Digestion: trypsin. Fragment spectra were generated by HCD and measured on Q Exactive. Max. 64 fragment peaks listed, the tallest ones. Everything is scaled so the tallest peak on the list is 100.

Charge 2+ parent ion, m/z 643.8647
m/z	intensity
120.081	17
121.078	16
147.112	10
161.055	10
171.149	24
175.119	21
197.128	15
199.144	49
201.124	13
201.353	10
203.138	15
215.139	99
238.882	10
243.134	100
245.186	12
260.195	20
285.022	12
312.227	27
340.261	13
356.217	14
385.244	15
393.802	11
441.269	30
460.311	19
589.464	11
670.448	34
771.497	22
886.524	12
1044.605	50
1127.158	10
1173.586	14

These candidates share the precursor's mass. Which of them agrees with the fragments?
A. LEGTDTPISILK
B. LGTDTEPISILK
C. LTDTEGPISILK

The answer is A.

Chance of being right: 0.99
Peak annotations: 147.112 [y1], 260.195 [y2], 460.311 [y4], 670.448 [y6], 771.497 [y7], 886.524 [y8], 243.134 [b2], 215.139 [a2], 201.124 [internal-IS]